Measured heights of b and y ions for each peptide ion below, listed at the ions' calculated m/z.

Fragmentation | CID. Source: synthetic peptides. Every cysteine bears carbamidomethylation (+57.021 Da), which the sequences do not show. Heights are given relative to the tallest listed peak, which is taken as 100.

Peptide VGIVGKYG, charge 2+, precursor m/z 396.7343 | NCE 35
  157.097 9 [b2]
  239.103 5 [y2]
  270.181 42 [b3]
  318.689 53 [y6^2]
  347.200 2 [y7^2]
  359.218 7 [b7^2]
  367.198 3 [y3]
  369.250 38 [b4]
  424.219 91 [y4]
  426.271 2 [b5]
  523.287 100 [y5]
  554.366 5 [b6]
  636.372 22 [y6]
  693.393 22 [y7]
  717.429 3 [b7]

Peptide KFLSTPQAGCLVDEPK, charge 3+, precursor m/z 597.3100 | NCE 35
  244.166 21 [y2]
  244.621 2 [y4^2]
  276.171 1 [b2]
  289.171 2 [b5^2]
  294.155 2 [y5^2]
  337.697 2 [b6^2]
  350.697 4 [y6^2]
  373.208 14 [y3]
  389.255 13 [b3]
  401.727 17 [b7^2]
  430.713 22 [y7^2]
  437.245 26 [b8^2]
  459.223 21 [y8^2]
  465.756 15 [b9^2]
  476.287 11 [b4]
  488.235 53 [y4]
  494.742 26 [y9^2]
  545.771 25 [b10^2]
  558.771 7 [y10^2]
  577.334 51 [b5]
  587.304 100 [y5]
  602.313 3 [b11^2]
  607.298 34 [y11^2]
  651.847 39 [b12^2]
  657.822 15 [y12^2]
  674.387 11 [b6]
  700.388 37 [y6]
  701.338 28 [y13^2]
  709.361 55 [b13^2]
  757.880 8 [y14^2]
  773.882 77 [b14^2]
  802.446 28 [b7]
  822.409 14 [b15^2]
  831.414 11 [y15^2]
  860.418 26 [y7]
  873.483 16 [b8]
  917.440 43 [y8]
  930.504 8 [b9]
  988.477 26 [y9]
  1090.535 5 [b10]

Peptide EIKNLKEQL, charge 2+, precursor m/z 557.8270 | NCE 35
  243.134 19 [b2]
  259.153 2 [y4^2]
  260.160 12 [y2]
  371.229 24 [b3]
  372.716 7 [y6^2]
  389.203 11 [y3]
  428.250 27 [b7^2]
  436.764 99 [y7^2]
  485.272 12 [b4]
  492.280 84 [b8^2]
  493.306 100 [y8^2]
  517.298 53 [y4]
  598.356 16 [b5]
  630.382 31 [y5]
  726.451 16 [b6]
  744.425 83 [y6]
  855.493 13 [b7]
  872.520 26 [y7]
  983.552 3 [b8]
  985.604 2 [y8]

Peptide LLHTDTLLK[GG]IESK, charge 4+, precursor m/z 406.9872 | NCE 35
  147.113 3 [y1]
  227.175 3 [b2]
  233.145 1 [b4^2]
  234.145 25 [y2]
  238.639 3 [y4^2]
  277.836 3 [y6^3]
  290.658 5 [b5^2]
  315.531 2 [y7^3]
  341.182 6 [b6^2]
  349.213 1 [y8^3]
  359.708 24 [y5^2]
  363.187 18 [y3]
  364.234 6 [b3]
  383.892 54 [b9^3]
  397.724 8 [b7^2]
  416.250 23 [y6^2]
  421.238 5 [y10^3]
  454.266 7 [b8^2]
  465.282 6 [b4]
  466.924 9 [y11^3]
  472.792 10 [y7^2]
  476.271 35 [y4]
  493.612 1 [b12^3]
  504.619 100 [y12^3]
  523.316 12 [y8^2]
  575.335 11 [b9^2]
  580.309 4 [b5]
  580.830 2 [y9^2]
  631.877 2 [b10^2]
  681.357 16 [b6]
  718.409 4 [y5]
  794.441 11 [b7]
  831.493 1 [y6]
  907.525 3 [b8]

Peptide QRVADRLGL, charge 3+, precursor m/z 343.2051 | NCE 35
  132.102 10 [y1]
  143.087 6 [b2^2]
  189.123 15 [y2]
  192.621 3 [b3^2]
  228.140 13 [b4^2]
  285.167 5 [b2]
  287.171 5 [y5^2]
  302.207 6 [y3]
  322.690 11 [y6^2]
  363.704 13 [b6^2]
  372.224 3 [y7^2]
  384.235 8 [b3]
  420.246 18 [b7^2]
  448.757 100 [b8^2]
  450.275 16 [y8^2]
  455.272 3 [b4]
  458.309 19 [y4]
  573.336 24 [y5]
  644.373 5 [y6]
  743.441 2 [y7]

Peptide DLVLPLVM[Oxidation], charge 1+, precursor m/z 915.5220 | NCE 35
  265.122 3 [y2]
  328.187 3 [b3]
  441.271 5 [b4]
  475.258 100 [y4]
  538.324 5 [b5]
  588.343 26 [y5]
  651.408 13 [b6]
  687.411 5 [y6]
  750.476 73 [b7]

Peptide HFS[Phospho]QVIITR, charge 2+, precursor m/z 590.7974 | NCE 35
  175.119 6 [y1]
  276.167 31 [y2]
  285.135 89 [b2]
  301.205 100 [y5^2]
  340.134 3 [b5^2]
  365.235 2 [y6^2]
  389.251 54 [y3]
  396.676 2 [b6^2]
  448.734 1 [y7^2]
  452.133 4 [b3]
  453.218 2 [b7^2]
  502.335 49 [y4]
  503.742 16 [b8^2]
  522.268 4 [y8^2]
  580.192 5 [b4]
  601.403 18 [y5]
  679.260 27 [b5]
  729.462 46 [y6]
  792.344 31 [b6]
  896.460 44 [y7]
  905.428 19 [b7]
  1006.476 3 [b8]
  1043.529 10 [y8]

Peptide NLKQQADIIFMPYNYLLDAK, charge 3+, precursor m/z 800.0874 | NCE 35
  242.648 3 [b4^2]
  333.177 5 [y3]
  342.195 2 [b6^2]
  356.229 6 [b3]
  399.709 2 [b7^2]
  446.261 4 [y4]
  456.251 7 [b8^2]
  484.288 3 [b4]
  500.261 1 [y8^2]
  512.793 12 [b9^2]
  548.787 50 [y9^2]
  559.345 4 [y5]
  586.327 39 [b10^2]
  612.346 3 [b5]
  614.308 37 [y10^2]
  651.847 35 [b11^2]
  683.383 5 [b6]
  687.842 13 [y11^2]
  700.374 3 [b12^2]
  722.408 6 [y6]
  744.384 10 [y12^2]
  781.905 18 [b13^2]
  836.451 5 [y7]
  838.927 2 [b14^2]
  858.439 2 [y14^2]
  911.495 17 [b8]
  920.459 3 [b15^2]
  957.987 3 [y16^2]
  977.001 2 [b16^2]
  999.515 6 [y8]
  1022.016 2 [y17^2]
  1024.579 15 [b9]
  1033.543 10 [b17^2]
  1086.064 2 [y18^2]
  1091.056 5 [b18^2]
  1096.567 100 [y9]
  1126.575 3 [b19^2]
  1171.647 9 [b10]
  1227.608 16 [y10]
  1302.688 10 [b11]
  1374.676 9 [y11]

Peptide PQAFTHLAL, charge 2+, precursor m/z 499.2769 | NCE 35
  203.139 3 [y2]
  226.119 12 [b2]
  227.145 2 [y4^2]
  297.156 5 [b3]
  316.223 2 [y3]
  341.669 40 [b6^2]
  398.211 65 [b7^2]
  433.730 100 [b8^2]
  444.224 3 [b4]
  450.751 2 [y8^2]
  453.282 5 [y4]
  545.272 2 [b5]
  554.330 4 [y5]
  682.331 19 [b6]
  701.398 6 [y6]
  772.435 25 [y7]
  795.415 10 [b7]
  866.452 3 [b8]
  900.494 2 [y8]

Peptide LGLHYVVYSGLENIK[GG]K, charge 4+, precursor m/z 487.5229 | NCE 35
  147.113 3 [y1]
  171.113 1 [b2]
  251.671 5 [y3^2]
  305.847 1 [y7^3]
  308.692 7 [y4^2]
  334.857 9 [y8^3]
  342.197 6 [b6^2]
  373.214 5 [y5^2]
  389.251 63 [y2]
  391.732 15 [b7^2]
  421.256 5 [b4]
  422.235 7 [y10^3]
  429.756 8 [y6^2]
  455.258 6 [y11^3]
  458.267 26 [y7^2]
  473.263 58 [b8^2]
  501.783 32 [y8^2]
  502.335 30 [y3]
  509.612 3 [y12^3]
  516.779 10 [b9^2]
  545.290 21 [b10^2]
  555.298 2 [y13^3]
  583.314 76 [y9^2]
  584.319 7 [b5]
  592.993 25 [y14^3]
  600.993 4 [b15^3]
  601.832 15 [b11^2]
  612.000 100 [y15^3]
  616.378 29 [y4]
  632.848 21 [y10^2]
  666.353 6 [b12^2]
  682.383 2 [y11^2]
  683.388 12 [b6]
  723.375 12 [b13^2]
  745.420 11 [y5]
  763.914 2 [y12^2]
  779.917 1 [b14^2]
  782.456 23 [b7]
  832.444 4 [y13^2]
  858.504 1 [y6]
  915.526 1 [y7]
  945.519 3 [b8]
  1089.573 4 [b10]

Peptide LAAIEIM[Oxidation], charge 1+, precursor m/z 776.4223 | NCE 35
  256.166 3 [b3]
  279.137 16 [y2]
  369.250 8 [b4]
  408.180 11 [y3]
  498.292 92 [b5]
  521.264 16 [y4]
  592.301 18 [y5]
  611.376 100 [b6]
  663.338 4 [y6]

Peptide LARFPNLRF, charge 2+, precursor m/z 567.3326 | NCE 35
  322.187 12 [y2]
  341.230 35 [b3]
  350.200 6 [b6^2]
  435.271 12 [y3]
  475.272 18 [y7^2]
  484.793 100 [b8^2]
  488.298 18 [b4]
  510.791 12 [y8^2]
  549.314 29 [y4]
  585.351 12 [b5]
  646.367 53 [y5]
  699.394 18 [b6]
  793.436 59 [y6]
  812.478 18 [b7]

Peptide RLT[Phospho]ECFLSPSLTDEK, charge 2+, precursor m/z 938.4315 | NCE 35
  270.192 4 [b2]
  276.155 13 [y2]
  391.182 13 [y3]
  395.203 3 [y7^2]
  438.719 3 [y8^2]
  451.206 7 [b3]
  492.230 19 [y4]
  544.236 2 [b8^2]
  568.795 2 [y10^2]
  580.249 12 [b4]
  605.314 15 [y5]
  636.278 4 [b10^2]
  692.346 14 [y6]
  692.820 2 [b11^2]
  713.332 14 [y12^2]
  740.280 20 [b5]
  743.344 2 [b12^2]
  789.399 100 [y7]
  800.857 11 [b13^2]
  803.839 13 [y13^2]
  860.381 7 [y14^2]
  865.379 8 [b14^2]
  876.431 82 [y8]
  887.348 27 [b6]
  989.515 48 [y9]
  1000.432 47 [b7]
  1087.464 13 [b8]
  1136.583 22 [y10]
  1184.517 3 [b9]
  1271.549 9 [b10]
  1296.614 19 [y11]
  1384.633 5 [b11]
  1425.657 35 [y12]
  1485.681 4 [b12]
  1600.708 44 [b13]
  1606.671 3 [y13]
  1729.750 6 [b14]

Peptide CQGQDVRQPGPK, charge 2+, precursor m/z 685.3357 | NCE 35
  244.166 9 [y2]
  289.096 26 [b2]
  301.187 13 [y3]
  346.118 9 [b3]
  391.238 9 [y7^2]
  398.240 65 [y4]
  474.177 4 [b4]
  486.719 4 [b8^2]
  526.298 9 [y5]
  535.246 13 [b9^2]
  541.291 26 [y10^2]
  563.757 4 [b10^2]
  589.203 52 [b5]
  605.320 22 [y11^2]
  612.283 17 [b11^2]
  781.468 100 [y7]
  844.373 26 [b7]
  896.495 39 [y8]
  972.432 78 [b8]
  1024.553 9 [y9]
  1081.575 43 [y10]
  1126.506 39 [b10]